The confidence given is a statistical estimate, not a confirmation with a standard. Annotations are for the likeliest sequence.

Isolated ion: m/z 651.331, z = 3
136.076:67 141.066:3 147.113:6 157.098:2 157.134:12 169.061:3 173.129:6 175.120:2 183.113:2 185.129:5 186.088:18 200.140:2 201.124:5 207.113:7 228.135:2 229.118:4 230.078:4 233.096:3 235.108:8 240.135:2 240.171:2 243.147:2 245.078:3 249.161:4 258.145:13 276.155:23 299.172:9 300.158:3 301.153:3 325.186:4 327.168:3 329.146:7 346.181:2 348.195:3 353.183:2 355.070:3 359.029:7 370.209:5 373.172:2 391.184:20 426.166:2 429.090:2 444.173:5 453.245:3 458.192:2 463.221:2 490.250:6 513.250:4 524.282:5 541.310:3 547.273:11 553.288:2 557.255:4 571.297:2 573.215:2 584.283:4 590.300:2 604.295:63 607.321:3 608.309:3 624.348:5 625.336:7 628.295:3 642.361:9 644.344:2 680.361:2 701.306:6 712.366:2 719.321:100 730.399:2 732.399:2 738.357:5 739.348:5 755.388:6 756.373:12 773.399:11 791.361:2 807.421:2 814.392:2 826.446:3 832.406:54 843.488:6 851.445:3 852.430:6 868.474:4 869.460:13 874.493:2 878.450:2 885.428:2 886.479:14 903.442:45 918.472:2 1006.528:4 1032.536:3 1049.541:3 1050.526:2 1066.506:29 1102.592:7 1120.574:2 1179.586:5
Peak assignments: 147.11 -> y1, 276.16 -> y2, 391.18 -> y3, 490.25 -> y4, 547.27 -> y5, 604.30 -> y6, 186.09 -> b2, 299.17 -> b3, 370.21 -> b4, 1050.53 -> b9, 903.44 -> b17²⁺, 258.15 -> y2-H2O, 373.17 -> y3-H2O, 701.31 -> y7-NH3, 814.39 -> y8-NH3, 885.43 -> y9-NH3, 169.06 -> b2-NH3, 353.18 -> b4-NH3, 756.37 -> b7-H2O, 869.46 -> b8-H2O, 157.10 -> internal GV, 157.13 -> internal LA-CO, 185.13 -> internal LA, 200.14 -> internal NL-CO, 207.11 -> internal YA-CO, 228.14 -> internal NL, 235.11 -> internal YA, 245.08 -> internal DE, 329.15 -> internal GGVD, 348.20 -> internal LYA, 136.08 -> Y immonium
Possible sequences:
- ANLAK[Formyl]TM[Oxidation]LYAINGGVDEK | 35%
- anything else | 65%
Precursor neutral mass: 1950.971 Da

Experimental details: In terms of species, the sample is from Enterobacter cloacae. Conditions of this sample: strain: ATCC 23355; material: cell lysate; extract: streptavidin enrichment of click-labelled proteins. Proteins were proteolysed with trypsin. What were the spectra measured on? Q Exactive Plus. Note that fragments of known charge are reported as if singly charged.